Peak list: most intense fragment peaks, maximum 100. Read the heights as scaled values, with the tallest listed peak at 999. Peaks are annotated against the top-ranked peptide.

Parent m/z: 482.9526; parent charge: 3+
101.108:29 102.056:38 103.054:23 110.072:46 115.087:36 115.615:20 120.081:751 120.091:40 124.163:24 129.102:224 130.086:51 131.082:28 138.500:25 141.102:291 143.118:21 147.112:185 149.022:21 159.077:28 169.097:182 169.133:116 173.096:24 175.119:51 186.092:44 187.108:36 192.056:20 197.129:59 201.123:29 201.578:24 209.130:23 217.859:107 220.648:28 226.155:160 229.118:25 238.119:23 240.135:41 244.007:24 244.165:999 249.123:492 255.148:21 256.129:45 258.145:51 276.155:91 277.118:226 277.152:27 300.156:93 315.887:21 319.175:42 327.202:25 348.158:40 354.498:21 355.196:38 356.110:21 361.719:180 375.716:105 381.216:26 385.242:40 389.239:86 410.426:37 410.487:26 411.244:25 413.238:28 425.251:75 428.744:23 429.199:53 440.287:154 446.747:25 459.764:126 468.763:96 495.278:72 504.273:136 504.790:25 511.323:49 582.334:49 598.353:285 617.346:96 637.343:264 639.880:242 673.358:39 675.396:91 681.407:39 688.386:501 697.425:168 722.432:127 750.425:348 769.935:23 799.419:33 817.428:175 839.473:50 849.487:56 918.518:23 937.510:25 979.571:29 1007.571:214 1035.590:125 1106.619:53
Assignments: 147.112 -> y1+ +K, 244.165 -> y2+ +P, 440.287 -> y4+ +PV, 220.648 -> y4++, 511.323 -> y5+ +A, 598.353 -> y6+ +S, 697.425 -> y7+ +V, 639.880 -> y13++, 675.396 -> y14++ +A, 169.097 -> b2+ +PA, 637.343 -> b7+, 319.175 -> b7++, 750.425 -> b8+ +I, 375.716 -> b8++, 849.487 -> b9+ +V, 425.251 -> b9++, 468.763 -> b10++ +S, 1007.571 -> b11+ +A, 129.102 -> y1-H2O+, 130.086 -> y1-NH3+, 226.155 -> y2-H2O+, 504.790 -> y11-NH3++, 918.518 -> b10-H2O+, 459.764 -> b10-H2O++, 495.278 -> b11-H2O++, 141.102 -> a2+, 722.432 -> a8+, 979.571 -> a11+, 131.082 -> int GT-CO, 159.077 -> int GT, 169.133 -> int PV-CO, 187.108 -> int VS, 197.129 -> int PV, 238.119 -> int SAP-H2O, 240.135 -> int VSA-H2O, 256.129 -> int SAP, 258.145 -> int VSA, 355.196 -> int VSAP, 582.334 -> int PRGTGI, 101.108 -> immonium K
Assignment: PAPRGTGIVSAPVPK [very strong, 99%]
Mods: none
Intensity explained: 55%
Bonds covered: 9 of 14
Source protein: Small ribosomal subunit protein uS5 (Rps2, P25444)
Measured neutral mass: 1445.836 Da
Peptide ends: one end was not made by the enzyme

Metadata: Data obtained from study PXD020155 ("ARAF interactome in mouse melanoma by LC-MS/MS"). The sample originates from Mus musculus. Recorded for this sample: strain: NRAS-mutated mouse melanoma cells; material: cultured melanoma cells; medium: HAM F-12 with 10% fetal bovine serum; extract: anti-ARAF immunoprecipitation, on-bead tryptic digest. Cleavage enzyme: trypsin. Spectra were recorded on Q Exactive HF-X using HCD fragmentation.